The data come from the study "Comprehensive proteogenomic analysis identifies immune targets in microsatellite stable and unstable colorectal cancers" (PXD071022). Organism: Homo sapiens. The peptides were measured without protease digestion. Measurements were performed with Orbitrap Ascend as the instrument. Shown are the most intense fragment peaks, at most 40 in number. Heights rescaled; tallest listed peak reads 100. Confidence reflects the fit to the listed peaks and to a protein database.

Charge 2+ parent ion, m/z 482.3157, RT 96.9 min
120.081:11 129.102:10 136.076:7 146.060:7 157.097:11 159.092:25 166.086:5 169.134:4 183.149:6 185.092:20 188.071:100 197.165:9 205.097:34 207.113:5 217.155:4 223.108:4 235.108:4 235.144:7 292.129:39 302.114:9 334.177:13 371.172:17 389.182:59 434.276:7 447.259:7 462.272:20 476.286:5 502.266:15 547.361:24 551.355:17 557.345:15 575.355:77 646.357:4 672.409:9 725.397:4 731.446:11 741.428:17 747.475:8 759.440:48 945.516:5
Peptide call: LPVIQPVVV
Assignment confidence: high, 85%
Other candidates: nothing close
Chemical formula: C47H82N10O11
Precursor mass error: +0.4 ppm
Backbone bonds with an ion: 2 of 8
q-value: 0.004
Protein's organism: Homo sapiens
Observed mass: 962.617 Da
Order taken from the database: L1-Q5, P6-V7
Annotated peaks: 217.16 y2 | 551.36 b5 | 747.48 b7 | 183.15 a2